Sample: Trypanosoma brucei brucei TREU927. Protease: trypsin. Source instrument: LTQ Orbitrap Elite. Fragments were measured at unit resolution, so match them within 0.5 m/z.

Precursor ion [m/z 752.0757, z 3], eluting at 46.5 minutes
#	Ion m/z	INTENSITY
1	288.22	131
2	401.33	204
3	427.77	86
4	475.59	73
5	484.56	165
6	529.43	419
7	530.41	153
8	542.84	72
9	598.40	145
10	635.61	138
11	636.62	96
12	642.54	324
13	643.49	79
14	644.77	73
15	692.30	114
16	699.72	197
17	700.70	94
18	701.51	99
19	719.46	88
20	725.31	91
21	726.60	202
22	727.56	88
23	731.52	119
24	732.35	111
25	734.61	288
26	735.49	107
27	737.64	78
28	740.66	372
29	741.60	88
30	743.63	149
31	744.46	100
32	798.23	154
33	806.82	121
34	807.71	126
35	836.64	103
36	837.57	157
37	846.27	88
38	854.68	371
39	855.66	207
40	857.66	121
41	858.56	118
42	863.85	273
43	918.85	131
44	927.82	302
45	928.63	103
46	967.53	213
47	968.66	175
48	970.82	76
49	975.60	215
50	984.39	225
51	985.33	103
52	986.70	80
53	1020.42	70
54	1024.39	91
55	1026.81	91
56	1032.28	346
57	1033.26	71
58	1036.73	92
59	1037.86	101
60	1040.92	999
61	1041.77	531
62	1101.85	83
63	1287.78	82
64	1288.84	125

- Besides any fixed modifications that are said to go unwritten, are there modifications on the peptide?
  None.

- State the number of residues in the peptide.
  Residues: 20.

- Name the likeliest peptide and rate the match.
  VRQTIQGAIGEDENTIQLLR
Assignment confidence: 99%

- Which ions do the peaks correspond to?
  m/z 288.22: y2
m/z 401.33: y3
m/z 529.43: y4
m/z 642.54: y5
m/z 743.63: y6
m/z 857.66: y7
m/z 986.70: y8
m/z 1101.85: y9
m/z 1287.78: y11
m/z 644.77: y11 2+
m/z 719.46: y19 3+
m/z 598.40: b5
m/z 726.60: b6
m/z 427.77: b8 2+
m/z 967.53: b9
m/z 484.56: b9 2+
m/z 699.72: b13 2+
m/z 863.85: b16 2+
m/z 927.82: b17 2+
m/z 984.39: b18 2+
m/z 1040.92: b19 2+
m/z 836.64: b8-H2O
m/z 837.57: b8-NH3
m/z 798.23: b15-H2O 2+
m/z 854.68: b8 or b16-H2O 2+
m/z 530.41: y4 iso1
m/z 643.49: y5 iso1
m/z 727.56: b6 iso1

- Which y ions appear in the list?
  y2, y3, y4, y5, y6, y7, y8, y9, y11 and y19.

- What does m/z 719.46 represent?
  The ion observed at m/z 719.46 is y19 3+. It represents the last 19 residues (RQTIQGAIGEDENTIQLLR), charge 3+.

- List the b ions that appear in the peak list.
  b5, b6, b8, b9, b13, b16, b17, b18 and b19.

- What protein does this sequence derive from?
  Uncharacterized protein (Tb05.6E7.850, Q57U79), residues 692 to 711.